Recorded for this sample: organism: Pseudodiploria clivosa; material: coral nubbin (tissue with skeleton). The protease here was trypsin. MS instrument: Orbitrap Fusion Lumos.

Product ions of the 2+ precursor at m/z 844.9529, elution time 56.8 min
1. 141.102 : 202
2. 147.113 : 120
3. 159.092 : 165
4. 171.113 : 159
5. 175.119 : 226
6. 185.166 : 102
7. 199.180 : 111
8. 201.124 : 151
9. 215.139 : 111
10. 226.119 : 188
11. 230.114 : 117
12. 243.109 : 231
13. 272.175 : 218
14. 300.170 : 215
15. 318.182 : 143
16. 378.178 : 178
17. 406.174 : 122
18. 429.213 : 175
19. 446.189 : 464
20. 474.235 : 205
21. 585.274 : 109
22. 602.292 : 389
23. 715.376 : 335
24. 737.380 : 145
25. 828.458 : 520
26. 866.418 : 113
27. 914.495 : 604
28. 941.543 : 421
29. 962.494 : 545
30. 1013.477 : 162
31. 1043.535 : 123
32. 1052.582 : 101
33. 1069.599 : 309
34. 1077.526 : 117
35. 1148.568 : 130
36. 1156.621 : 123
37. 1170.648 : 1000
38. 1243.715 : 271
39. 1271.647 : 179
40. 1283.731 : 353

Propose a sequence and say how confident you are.
GANYLTQILLRPGASD (0.99)

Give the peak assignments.
1170.648: y11, 828.458: y8, 446.189: y5, 941.543: y9, 602.292: y6, 1283.731: y12, 715.376: y7, 1069.599: y10, 1243.715: b11, 243.109: b3, 226.119: int PGA, 378.178: a4, 406.174: b4, 230.114: int TQ, 215.139: int LT, 1052.582: y10-NH3